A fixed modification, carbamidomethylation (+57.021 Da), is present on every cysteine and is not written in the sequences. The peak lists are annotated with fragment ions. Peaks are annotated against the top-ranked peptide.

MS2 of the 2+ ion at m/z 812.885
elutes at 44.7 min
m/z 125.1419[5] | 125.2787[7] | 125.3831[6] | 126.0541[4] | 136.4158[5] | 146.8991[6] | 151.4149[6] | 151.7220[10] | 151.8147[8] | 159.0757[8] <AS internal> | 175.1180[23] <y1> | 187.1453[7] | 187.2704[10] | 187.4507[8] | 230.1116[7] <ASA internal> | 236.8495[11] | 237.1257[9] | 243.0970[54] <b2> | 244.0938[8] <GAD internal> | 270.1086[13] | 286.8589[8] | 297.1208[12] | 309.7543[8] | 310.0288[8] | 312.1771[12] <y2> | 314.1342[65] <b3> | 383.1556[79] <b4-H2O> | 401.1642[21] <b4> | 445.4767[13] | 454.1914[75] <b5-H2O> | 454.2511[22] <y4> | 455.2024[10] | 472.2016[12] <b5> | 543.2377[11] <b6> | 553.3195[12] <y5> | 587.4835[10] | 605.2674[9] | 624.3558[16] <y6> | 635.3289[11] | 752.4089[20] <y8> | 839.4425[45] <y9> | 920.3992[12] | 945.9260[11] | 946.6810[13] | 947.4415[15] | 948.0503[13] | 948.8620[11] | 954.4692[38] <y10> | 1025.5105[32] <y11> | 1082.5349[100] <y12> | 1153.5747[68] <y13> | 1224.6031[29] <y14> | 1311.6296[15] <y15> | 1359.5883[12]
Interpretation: (ac)-AEASAAGADSGAAVAAHR
Estimated probability: 99%
Mods: acetylation on the N-terminus | Formula: C65H105N23O26 | Calculated monoisotopic mass: 1623.7601 Da | Bond coverage: 14 of 17 | Source protein: E3 ubiquitin-protein ligase RNF115 (RNF115, Q9Y4L5) | Location: 2-19 | Neutral mass: 1623.755 Da | Stretches of unproven order: A1-E2, G11-A12

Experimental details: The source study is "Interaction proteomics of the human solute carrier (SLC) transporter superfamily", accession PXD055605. The biological source of the sample is Homo sapiens. Doxycycline-induced (1 µg/mL, 24 h) tagged SLC in HEK 293 cells; NP-40 lysis, StrepTactin pulldown, SDS elution, SP3 trypsin/Lys-C digestion, C18 stage-tip; label-free nano-LC-MS/MS on Q Exactive with 50 cm C18 column. Peptides were generated by digestion with trypsin. Fragmentation: HCD; instrument: Q Exactive.